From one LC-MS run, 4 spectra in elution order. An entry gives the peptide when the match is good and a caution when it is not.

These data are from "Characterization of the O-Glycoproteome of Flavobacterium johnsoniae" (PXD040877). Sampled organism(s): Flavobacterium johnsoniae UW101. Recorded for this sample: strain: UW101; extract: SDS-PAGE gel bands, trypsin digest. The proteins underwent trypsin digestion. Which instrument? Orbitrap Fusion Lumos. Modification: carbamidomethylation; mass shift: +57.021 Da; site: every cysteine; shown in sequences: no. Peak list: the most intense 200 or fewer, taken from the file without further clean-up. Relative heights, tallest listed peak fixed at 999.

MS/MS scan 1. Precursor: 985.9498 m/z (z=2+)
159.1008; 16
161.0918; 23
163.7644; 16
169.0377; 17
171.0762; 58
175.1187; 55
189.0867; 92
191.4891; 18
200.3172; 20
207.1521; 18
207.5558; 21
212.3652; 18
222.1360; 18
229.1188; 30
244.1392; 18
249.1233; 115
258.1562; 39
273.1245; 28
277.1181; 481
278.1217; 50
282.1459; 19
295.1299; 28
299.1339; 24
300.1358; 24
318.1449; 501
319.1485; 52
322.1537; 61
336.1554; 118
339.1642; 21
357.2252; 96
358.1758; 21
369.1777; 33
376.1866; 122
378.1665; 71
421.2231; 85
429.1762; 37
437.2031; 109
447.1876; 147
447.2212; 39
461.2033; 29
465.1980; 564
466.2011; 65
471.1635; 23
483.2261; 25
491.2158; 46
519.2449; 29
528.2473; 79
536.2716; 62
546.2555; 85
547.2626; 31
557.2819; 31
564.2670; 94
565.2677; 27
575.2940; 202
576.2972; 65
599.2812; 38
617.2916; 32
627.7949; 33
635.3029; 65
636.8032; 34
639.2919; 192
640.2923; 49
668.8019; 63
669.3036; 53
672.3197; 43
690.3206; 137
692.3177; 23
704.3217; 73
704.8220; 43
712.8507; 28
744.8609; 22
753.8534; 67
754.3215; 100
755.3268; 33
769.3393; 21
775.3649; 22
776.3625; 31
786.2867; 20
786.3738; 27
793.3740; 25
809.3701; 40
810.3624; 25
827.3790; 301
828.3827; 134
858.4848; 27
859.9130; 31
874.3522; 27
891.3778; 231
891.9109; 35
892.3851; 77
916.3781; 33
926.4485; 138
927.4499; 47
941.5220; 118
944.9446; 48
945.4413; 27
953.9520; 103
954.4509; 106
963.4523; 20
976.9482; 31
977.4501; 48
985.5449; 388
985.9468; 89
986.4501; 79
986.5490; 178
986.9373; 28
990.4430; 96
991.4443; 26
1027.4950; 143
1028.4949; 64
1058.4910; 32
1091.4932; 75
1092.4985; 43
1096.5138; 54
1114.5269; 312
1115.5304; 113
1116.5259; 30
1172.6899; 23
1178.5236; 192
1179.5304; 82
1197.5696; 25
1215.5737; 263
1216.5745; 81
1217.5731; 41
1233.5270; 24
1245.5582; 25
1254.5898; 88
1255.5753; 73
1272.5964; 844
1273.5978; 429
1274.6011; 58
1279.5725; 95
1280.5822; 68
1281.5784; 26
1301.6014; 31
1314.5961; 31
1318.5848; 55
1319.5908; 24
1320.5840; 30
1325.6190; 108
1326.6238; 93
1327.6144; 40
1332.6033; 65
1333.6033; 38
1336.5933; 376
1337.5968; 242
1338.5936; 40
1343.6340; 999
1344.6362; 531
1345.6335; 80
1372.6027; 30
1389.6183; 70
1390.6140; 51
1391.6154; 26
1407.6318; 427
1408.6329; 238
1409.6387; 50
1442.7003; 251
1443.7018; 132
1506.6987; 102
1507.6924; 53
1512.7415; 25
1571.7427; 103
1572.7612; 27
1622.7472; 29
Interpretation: STFEVAGTSTVHDW(diox)VM(ox)R, 90%
Modified residues: dioxidation on W14 and oxidation on M16
Matched intensity: 84%
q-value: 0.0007
Measured neutral mass: 1969.885 Da
Peak labels: a2 at 161.0918, b2-H2O at 171.0762, y1 at 175.1187, b2 at 189.0867, int(EV) at 229.1188, int(TF) at 249.1233, y2-CH4SO at 258.1562, int(FE) at 277.1181, int(FE) 13C at 278.1217, b3-H2O at 318.1449, b3-H2O 13C at 319.1485, y2 at 322.1537, b3 at 336.1554, y3-CH4SO at 357.2252, int(FEV-H2O) at 358.1758, int(FEV) at 376.1866, int(TFE) at 378.1665, y3 at 421.2231, a4 at 437.2031, b4-H2O at 447.1876, int(FEVA) at 447.2212, b4 at 465.1980, b4 13C at 466.2011, int(HDW(diox)) at 471.1635, a5 at 536.2716, y8++ at 546.2555, b5 at 564.2670, b5 13C at 565.2677, y4-CH4SO at 575.2940, y4-CH4SO 13C at 576.2972, b6-H2O at 617.2916, b6 at 635.3029, y11-CH4SO++ at 636.8032, y4 at 639.2919, y4 13C at 640.2923, y11++ at 668.8019, y11++ 13C at 669.3036, y12-CH4SO++ at 672.3197, y5-CH4SO at 690.3206, b7 at 692.3177, y12++ at 704.3217, y12++ 13C at 704.8220, y13++ at 753.8534, y5 at 754.3215, y5 13C at 755.3268, b8-H2O at 775.3649, b8 at 793.3740, y14-H2O++ at 809.3701, y6-CH4SO at 827.3790, y6-CH4SO 13C at 828.3827, y15-CH4SO++ at 859.9130, y6-NH3 at 874.3522, y6 at 891.3778, y15++ at 891.9109, y6 13C at 892.3851, y7-CH4SO at 926.4485, y7-CH4SO 13C at 927.4499, p-CH4SO++ at 953.9520, p-CH4SO++ 13C at 954.4509, p-H2O++ at 976.9482, p-H2O++ 13C at 977.4501, p++ at 985.9468, p++ 13C at 986.4501, y7 at 990.4430, y7 13C at 991.4443, y8-CH4SO at 1027.4950, y8-CH4SO 13C at 1028.4949, y8 at 1091.4932, y8 13C at 1092.4985, y9-CH4SO at 1114.5269, y9-CH4SO 13C at 1115.5304, y9-CH4SO 13C2 at 1116.5259, y9 at 1178.5236, y9 13C at 1179.5304, y10-CH4SO at 1215.5737, y10-CH4SO 13C at 1216.5745, y10-CH4SO 13C2 at 1217.5731, y11-CH4SO at 1272.5964, y11-CH4SO 13C at 1273.5978, y11-CH4SO 13C2 at 1274.6011, y10 at 1279.5725, y10 13C at 1280.5822, y10 13C2 at 1281.5784, b13-H2O at 1314.5961, y11-H2O at 1318.5848, y11-H2O 13C at 1319.5908, y11-H2O 13C2 at 1320.5840, b13 at 1332.6033, b13 13C at 1333.6033, y11 at 1336.5933, y11 13C at 1337.5968, y11 13C2 at 1338.5936, y12-CH4SO at 1343.6340, y12-CH4SO 13C at 1344.6362, y12-CH4SO 13C2 at 1345.6335, y12-H2O at 1389.6183, y12-H2O 13C at 1390.6140, y12-H2O 13C2 at 1391.6154, y12 at 1407.6318, y12 13C at 1408.6329, y12 13C2 at 1409.6387, y13-CH4SO at 1442.7003, y13-CH4SO 13C at 1443.7018, y13 at 1506.6987, y13 13C at 1507.6924, y14-CH4SO at 1571.7427

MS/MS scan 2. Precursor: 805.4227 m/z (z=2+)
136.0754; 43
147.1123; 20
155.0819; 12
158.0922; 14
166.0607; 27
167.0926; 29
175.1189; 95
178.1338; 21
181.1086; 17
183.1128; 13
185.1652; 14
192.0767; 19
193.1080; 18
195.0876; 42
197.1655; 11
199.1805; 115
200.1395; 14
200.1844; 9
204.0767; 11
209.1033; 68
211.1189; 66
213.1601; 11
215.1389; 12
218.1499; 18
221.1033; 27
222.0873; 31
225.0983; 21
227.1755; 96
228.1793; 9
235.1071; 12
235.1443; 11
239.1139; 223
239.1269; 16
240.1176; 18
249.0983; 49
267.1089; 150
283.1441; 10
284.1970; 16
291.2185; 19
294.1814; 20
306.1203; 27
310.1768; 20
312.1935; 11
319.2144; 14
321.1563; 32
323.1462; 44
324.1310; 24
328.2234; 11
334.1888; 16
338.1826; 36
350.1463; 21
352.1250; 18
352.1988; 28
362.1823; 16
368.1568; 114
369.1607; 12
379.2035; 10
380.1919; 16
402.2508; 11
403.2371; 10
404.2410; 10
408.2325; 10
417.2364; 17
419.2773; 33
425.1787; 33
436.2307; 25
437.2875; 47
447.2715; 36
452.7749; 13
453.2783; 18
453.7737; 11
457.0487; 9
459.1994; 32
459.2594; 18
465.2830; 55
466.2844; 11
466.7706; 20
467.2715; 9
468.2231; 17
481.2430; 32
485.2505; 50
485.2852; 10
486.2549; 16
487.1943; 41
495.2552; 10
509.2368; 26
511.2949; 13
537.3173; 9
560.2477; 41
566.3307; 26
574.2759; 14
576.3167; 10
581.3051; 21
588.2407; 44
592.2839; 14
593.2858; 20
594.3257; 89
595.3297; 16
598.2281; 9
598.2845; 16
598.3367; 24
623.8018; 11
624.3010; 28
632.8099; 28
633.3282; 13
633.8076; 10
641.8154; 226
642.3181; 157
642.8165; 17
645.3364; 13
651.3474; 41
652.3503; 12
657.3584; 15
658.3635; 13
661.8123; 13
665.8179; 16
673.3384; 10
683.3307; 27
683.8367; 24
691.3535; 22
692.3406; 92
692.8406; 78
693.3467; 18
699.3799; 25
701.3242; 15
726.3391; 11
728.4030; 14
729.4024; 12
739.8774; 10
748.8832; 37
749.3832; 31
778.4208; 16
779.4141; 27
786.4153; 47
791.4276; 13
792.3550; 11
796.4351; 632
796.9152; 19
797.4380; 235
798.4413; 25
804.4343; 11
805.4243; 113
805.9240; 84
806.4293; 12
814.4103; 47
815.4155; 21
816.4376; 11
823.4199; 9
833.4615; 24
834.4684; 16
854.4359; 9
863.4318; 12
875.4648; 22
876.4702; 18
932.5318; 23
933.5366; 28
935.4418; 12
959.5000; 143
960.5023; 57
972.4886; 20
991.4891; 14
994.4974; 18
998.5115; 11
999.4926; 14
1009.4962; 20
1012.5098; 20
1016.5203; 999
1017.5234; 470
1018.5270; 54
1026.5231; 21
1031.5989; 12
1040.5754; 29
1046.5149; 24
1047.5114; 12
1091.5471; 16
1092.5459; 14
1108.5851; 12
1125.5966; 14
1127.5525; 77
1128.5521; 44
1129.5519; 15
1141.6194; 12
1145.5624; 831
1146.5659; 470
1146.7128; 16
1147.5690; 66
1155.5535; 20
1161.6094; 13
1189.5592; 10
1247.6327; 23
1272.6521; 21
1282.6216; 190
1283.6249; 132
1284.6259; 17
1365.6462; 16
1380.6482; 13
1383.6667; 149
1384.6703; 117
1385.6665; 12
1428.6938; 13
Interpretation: ILTHEGYPTIFYR, 99%
Modified residues: none
Matched intensity: 81%
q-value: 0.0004
Measured neutral mass: 1608.831 Da
Peak labels: Y immonium at 136.0754, y1-NH3 at 158.0922, y1 at 175.1189, a2 at 199.1805, a2 13C at 200.1844, int(TH-CO) at 211.1189, int(LT) at 215.1389, int(TH-H2O) at 221.1033, b2 at 227.1755, b2 13C at 228.1793, int(TH) at 239.1139, int(TH) 13C at 240.1176, int(HE-H2O) at 249.0983, int(HE) at 267.1089, int(PTI-H2O) at 294.1814, int(HEG-H2O) at 306.1203, int(PTI) at 312.1935, y2-NH3 at 321.1563, int(HEG) at 324.1310, b3 at 328.2234, int(LTH-H2O) at 334.1888, y2 at 338.1826, int(THE-H2O) at 350.1463, int(LTH) at 352.1988, int(THE) at 368.1568, int(THE) 13C at 369.1607, int(THEG) at 425.1787, a4 at 437.2875, b4-H2O at 447.2715, int(PTIF) at 459.2594, b4 at 465.2830, b4 13C at 466.2844, y3-NH3 at 468.2231, int(LTHE) at 481.2430, y3 at 485.2505, y3 13C at 486.2549, int(HEGY) at 487.1943, a5 at 566.3307, b5-H2O at 576.3167, y4-NH3 at 581.3051, b5 at 594.3257, b5 13C at 595.3297, y4 at 598.3367, y10-H2O++ at 632.8099, y10++ at 641.8154, y10++ 13C at 642.3181, y10++ 13C2 at 642.8165, b6 at 651.3474, b6 13C at 652.3503, y11-H2O++ at 683.3307, y11-H2O++ 13C at 683.8367, y11++ at 692.3406, y11++ 13C at 692.8406, y11++ 13C2 at 693.3467, y5 at 699.3799, y12-H2O++ at 739.8774, y12++ at 748.8832, y12++ 13C at 749.3832, y6-H2O at 778.4208, y6-NH3 at 779.4141, a7 at 786.4153, y6 at 796.4351, p-NH3++ at 796.9152, y6 13C at 797.4380, y6 13C2 at 798.4413, p++ at 805.4243, p++ 13C at 805.9240, p++ 13C2 at 806.4293, b7 at 814.4103, b7 13C at 815.4155, y7 at 959.5000, y7 13C at 960.5023, b9-H2O at 994.4974, y8-H2O at 998.5115, y8-NH3 at 999.4926, b9 at 1012.5098, y8 at 1016.5203, y8 13C at 1017.5234, y8 13C2 at 1018.5270, b10 at 1125.5966, y9-H2O at 1127.5525, y9-H2O 13C at 1128.5521, y9-H2O 13C2 at 1129.5519, y9 at 1145.5624, y9 13C at 1146.5659, y9 13C2 at 1147.5690, b11 at 1272.6521, y10 at 1282.6216, y10 13C at 1283.6249, y10 13C2 at 1284.6259, y11 at 1383.6667, y11 13C at 1384.6703, y11 13C2 at 1385.6665

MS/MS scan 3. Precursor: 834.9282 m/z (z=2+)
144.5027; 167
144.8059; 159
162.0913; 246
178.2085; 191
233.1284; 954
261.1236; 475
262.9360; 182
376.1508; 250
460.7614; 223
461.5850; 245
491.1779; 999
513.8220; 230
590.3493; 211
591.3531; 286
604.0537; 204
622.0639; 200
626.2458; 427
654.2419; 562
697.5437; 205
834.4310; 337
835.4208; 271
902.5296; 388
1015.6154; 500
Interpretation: (+26)-YADDYIAQIISDKK, 40%; or something else, 60%
Measured neutral mass: 1667.842 Da
Peak labels: a1 at 162.0913, a2 at 233.1284, b2 at 261.1236, b3 at 376.1508, b4 at 491.1779, y5 at 590.3493, a5 at 626.2458, b5 at 654.2419, y8 at 902.5296, y9 at 1015.6154

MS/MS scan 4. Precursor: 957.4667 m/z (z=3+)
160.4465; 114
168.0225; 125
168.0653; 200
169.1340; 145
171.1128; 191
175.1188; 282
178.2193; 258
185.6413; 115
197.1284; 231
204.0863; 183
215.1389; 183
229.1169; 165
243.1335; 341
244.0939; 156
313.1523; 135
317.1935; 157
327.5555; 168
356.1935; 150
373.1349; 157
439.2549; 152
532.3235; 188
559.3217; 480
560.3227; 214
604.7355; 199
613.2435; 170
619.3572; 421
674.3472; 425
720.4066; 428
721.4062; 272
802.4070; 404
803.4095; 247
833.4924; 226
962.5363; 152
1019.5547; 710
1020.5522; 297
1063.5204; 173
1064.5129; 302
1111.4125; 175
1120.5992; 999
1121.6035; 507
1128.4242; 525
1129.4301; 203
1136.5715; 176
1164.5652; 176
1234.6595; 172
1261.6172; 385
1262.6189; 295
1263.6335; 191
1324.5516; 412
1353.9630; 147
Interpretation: DW(ox)DDLHDNTPVIEAITGEITSPLFR, 30%; or something else, 70%
Measured neutral mass: 2869.378 Da
Peak labels: int(PV-CO) at 169.1340, y1 at 175.1188, int(PV) at 197.1284, int(IT) at 215.1389, int(DL) at 229.1169, int(IE) at 243.1335, int(NTP) at 313.1523, int(PVIE) at 439.2549, y4 at 532.3235, b10-NH3++ at 604.7355, b10++ at 613.2435, y5 at 619.3572, y6 at 720.4066, y6 13C at 721.4062, y7 at 833.4924, y8 at 962.5363, y9 at 1019.5547, y9 13C at 1020.5522, b9-NH3 at 1111.4125, y10 at 1120.5992, y10 13C at 1121.6035, b9 at 1128.4242, b9 13C at 1129.4301, b11 at 1324.5516